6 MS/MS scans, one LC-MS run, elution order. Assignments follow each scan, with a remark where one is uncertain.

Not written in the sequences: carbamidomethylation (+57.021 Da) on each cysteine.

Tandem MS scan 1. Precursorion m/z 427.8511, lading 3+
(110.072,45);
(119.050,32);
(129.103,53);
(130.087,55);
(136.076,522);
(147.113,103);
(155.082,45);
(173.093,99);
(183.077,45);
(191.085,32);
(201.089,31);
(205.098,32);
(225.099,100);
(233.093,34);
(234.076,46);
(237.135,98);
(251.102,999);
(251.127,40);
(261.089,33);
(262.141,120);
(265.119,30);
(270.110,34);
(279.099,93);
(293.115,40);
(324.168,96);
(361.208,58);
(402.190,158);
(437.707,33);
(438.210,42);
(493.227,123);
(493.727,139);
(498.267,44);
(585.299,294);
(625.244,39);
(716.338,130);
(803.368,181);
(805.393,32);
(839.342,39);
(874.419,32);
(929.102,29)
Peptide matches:
#1 N(+0.98)YEASMSHVDK - high
Modified residues: deamidation on N1
Elemental formula: C53H80N14O21S
Bond coverage: 9 of 10
From protein: Inositol polyphosphate-5-phosphatase A (INPP5A, Q14642)
Assignments: 147.113 -> y1, 262.141 -> y2, 361.208 -> y3, 498.267 -> y4, 585.299 -> y5, 716.338 -> y6, 803.368 -> y7, 402.190 -> y7^2, 874.419 -> y8, 437.707 -> y8^2, 279.099 -> b2, 129.103 -> y1-H2O, 130.087 -> y1-NH3, 493.227 -> y9-H2O^2, 261.089 -> b2-H2O, 251.102 -> a2, 173.093 -> int EA-CO, 183.077 -> int EA-H2O, 201.089 -> int EA, 225.099 -> int SH, 237.135 -> int HV, 265.119 -> int YE-CO, 293.115 -> int YE, 324.168 -> int SHV, 110.072 -> immonium H, 136.076 -> immonium Y, 493.727 -> y9-H2O^2 13C

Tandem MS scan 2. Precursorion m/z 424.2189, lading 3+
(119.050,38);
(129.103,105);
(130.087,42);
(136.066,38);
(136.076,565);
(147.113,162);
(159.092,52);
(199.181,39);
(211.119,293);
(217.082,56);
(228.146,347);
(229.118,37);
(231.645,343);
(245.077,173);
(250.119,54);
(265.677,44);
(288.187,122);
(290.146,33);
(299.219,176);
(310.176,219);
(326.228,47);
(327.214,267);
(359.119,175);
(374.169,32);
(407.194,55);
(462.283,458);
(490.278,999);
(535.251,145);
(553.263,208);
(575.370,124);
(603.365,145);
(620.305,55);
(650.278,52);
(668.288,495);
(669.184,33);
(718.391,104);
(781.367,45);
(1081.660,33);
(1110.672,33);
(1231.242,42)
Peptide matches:
#1 ARVYLDENYK - high
Modified residues: none
Elemental formula: C57H87N15O18
Bond coverage: 7 of 9
From protein: Inositol polyphosphate-5-phosphatase A (INPP5A, Q14642)
Assignments: 147.113 -> y1, 310.176 -> y2, 553.263 -> y4, 668.288 -> y5, 781.367 -> y6, 228.146 -> b2, 327.214 -> b3, 490.278 -> b4, 603.365 -> b5, 718.391 -> b6, 129.103 -> y1-H2O, 130.087 -> y1-NH3, 407.194 -> y3-NH3, 535.251 -> y4-H2O, 650.278 -> y5-H2O, 211.119 -> b2-NH3, 299.219 -> a3, 462.283 -> a4, 575.370 -> a5, 217.082 -> int DE-CO, 229.118 -> int LD, 245.077 -> int DE, 359.119 -> int DEN, 136.076 -> immonium Y

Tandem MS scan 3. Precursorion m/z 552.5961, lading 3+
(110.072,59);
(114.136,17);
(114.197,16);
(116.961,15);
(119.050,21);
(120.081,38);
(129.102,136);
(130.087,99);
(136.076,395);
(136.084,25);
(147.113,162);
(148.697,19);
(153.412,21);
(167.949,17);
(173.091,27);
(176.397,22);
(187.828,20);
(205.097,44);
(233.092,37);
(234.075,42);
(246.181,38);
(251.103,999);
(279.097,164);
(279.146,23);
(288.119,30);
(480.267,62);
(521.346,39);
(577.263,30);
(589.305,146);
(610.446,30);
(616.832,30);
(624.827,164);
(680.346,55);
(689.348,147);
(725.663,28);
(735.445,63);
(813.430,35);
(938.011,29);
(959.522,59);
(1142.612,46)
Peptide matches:
#1 N(+0.98)YEASMSHVDKFVK - high
Modified residues: deamidation on N1
Elemental formula: C73H110N18O24S
Bond coverage: 8 of 13
From protein: Inositol polyphosphate-5-phosphatase A (INPP5A, Q14642)
Assignments: 147.113 -> y1, 246.181 -> y2, 521.346 -> y4, 735.445 -> y6, 959.522 -> y8, 480.267 -> y8^2, 589.305 -> y10^2, 624.827 -> y11^2, 689.348 -> y12^2, 279.097 -> b2, 129.102 -> y1-H2O, 130.087 -> y1-NH3, 680.346 -> y12-H2O^2, 251.103 -> a2, 288.119 -> int EAS, 110.072 -> immonium H, 120.081 -> immonium F, 136.076 -> immonium Y

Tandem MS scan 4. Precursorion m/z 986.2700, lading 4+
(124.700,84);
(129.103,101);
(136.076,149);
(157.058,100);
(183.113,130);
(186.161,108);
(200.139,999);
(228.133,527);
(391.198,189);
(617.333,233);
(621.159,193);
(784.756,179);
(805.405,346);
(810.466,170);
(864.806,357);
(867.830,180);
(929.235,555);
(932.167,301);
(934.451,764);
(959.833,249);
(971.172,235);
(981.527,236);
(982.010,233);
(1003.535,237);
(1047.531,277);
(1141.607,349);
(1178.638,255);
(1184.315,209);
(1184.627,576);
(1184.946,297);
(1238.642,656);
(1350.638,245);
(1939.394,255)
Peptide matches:
#1 NIYQFDFKAKKYRKVAGKEIYSDTLESTPMLEK via the M+1 peak - fairly high
Modified residues: none
Elemental formula: C180H282N44O53S
Bond coverage: 9 of 32
From protein: Inositol polyphosphate-5-phosphatase A (INPP5A, Q14642)
Assignments: 617.333 -> y5, 805.405 -> y7, 934.451 -> y8, 1047.531 -> y9, 1350.638 -> y12, 1141.607 -> y29^3, 1184.315 -> y30^3, 1238.642 -> y31^3, 929.235 -> y31^4, 228.133 -> b2, 391.198 -> b3, 1184.946 -> b30^3, 129.103 -> y1-H2O, 200.139 -> a2, 981.527 -> precursor-H2O^4, 136.076 -> immonium Y

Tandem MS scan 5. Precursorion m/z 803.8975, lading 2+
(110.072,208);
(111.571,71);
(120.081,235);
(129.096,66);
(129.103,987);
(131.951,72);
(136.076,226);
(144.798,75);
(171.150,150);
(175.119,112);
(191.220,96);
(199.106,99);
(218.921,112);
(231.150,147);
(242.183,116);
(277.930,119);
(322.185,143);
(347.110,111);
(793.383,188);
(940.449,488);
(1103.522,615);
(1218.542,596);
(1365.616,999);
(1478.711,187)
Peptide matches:
#1 KLFDYFNQ(+0.98)EVFR - low
#2 KLFDYFN(+0.98)QEVFR - very low
The doubt is over which residue is modified.
From protein: Inositol polyphosphate-5-phosphatase A (INPP5A, Q14642)
Assignments, taking the likeliest candidate: 175.119 -> y1, 322.185 -> y2, 793.383 -> y6, 940.449 -> y7, 1103.522 -> y8, 1218.542 -> y9, 1365.616 -> y10, 1478.711 -> y11, 242.183 -> b2, 120.081 -> immonium F, 136.076 -> immonium Y

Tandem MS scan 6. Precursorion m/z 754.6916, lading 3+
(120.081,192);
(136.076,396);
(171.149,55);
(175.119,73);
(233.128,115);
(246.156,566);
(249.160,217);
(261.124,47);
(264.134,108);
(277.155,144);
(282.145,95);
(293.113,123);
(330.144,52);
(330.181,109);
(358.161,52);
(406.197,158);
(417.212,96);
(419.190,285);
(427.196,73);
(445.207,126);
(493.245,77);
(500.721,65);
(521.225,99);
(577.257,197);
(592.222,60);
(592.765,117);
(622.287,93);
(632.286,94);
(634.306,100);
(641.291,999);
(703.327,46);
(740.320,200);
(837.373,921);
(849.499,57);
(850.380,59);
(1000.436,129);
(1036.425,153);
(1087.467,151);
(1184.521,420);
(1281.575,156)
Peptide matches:
#1 LYELDISFPPSYPYSEDAR - high
Modified residues: none
Elemental formula: C105H148N22O34
Bond coverage: 12 of 18
From protein: Inositol polyphosphate-5-phosphatase A (INPP5A, Q14642)
Assignments: 175.119 -> y1, 246.156 -> y2, 577.257 -> y5, 740.320 -> y6, 837.373 -> y7, 419.190 -> y7^2, 1000.436 -> y8, 500.721 -> y8^2, 1087.467 -> y9, 1184.521 -> y10, 592.765 -> y10^2, 1281.575 -> y11, 641.291 -> y11^2, 277.155 -> b2, 406.197 -> b3, 634.306 -> b5, 632.286 -> y11-H2O^2, 249.160 -> a2, 233.128 -> int YP-CO, 261.124 -> int YP, 264.134 -> int PPS-H2O, 282.145 -> int PPS, 293.113 -> int YE, 358.161 -> int ELD, 445.207 -> int PPSY, 521.225 -> int YELD, 592.222 -> int PYSED, 120.081 -> immonium F, 136.076 -> immonium Y

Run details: Sample source (organism): Homo sapiens. Proteolytic enzyme: trypsin. Which fragmentation method? HCD.